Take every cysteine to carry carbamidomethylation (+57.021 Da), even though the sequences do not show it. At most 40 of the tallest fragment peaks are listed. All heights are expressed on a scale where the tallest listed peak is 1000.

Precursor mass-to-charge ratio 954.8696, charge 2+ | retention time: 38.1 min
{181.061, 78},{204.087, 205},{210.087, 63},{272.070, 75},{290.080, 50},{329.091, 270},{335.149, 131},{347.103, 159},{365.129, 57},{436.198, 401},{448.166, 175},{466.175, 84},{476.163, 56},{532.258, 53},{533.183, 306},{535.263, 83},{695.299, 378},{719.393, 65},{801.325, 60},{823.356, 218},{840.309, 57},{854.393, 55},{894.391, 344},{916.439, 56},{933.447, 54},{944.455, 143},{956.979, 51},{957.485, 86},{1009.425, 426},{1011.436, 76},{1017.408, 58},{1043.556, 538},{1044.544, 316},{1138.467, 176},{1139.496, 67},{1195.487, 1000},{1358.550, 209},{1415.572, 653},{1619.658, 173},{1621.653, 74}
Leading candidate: ECGFGYGEDAQCVTCR
Confidence in the match: almost certain, 99%
Monoisotopic mass: 1907.7237 Da
Mass error: +0.5 ppm
Bond coverage: 13 of 15
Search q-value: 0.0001
Protein match: Tumor necrosis factor receptor superfamily member 19 (TNFRSF19, Q9NS68)
Observed mass: 1907.725 Da
Residues whose order the peaks leave open: E1-C2, C15-R16
Fragment matches: 272.070 is b2-H2O | 290.080 is b2 | 329.091 is b3-H2O | 335.149 is y2 | 347.103 is b3 | 365.129 is internal CGF | 436.198 is y3 | 476.163 is b4-H2O | 533.183 is b5-H2O | 535.263 is y4 | 695.299 is y5 | 801.325 is y14-H2O²⁺ | 823.356 is y6 | 894.391 is y7 | 1009.425 is y8 | 1138.467 is y9 | 1195.487 is y10 | 1358.550 is y11 | 1415.572 is y12 | 1619.658 is y14

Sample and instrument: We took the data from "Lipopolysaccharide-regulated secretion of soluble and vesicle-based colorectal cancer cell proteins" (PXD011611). Material from Homo sapiens was analysed. Enzyme: trypsin. Acquired on Q Exactive with HCD.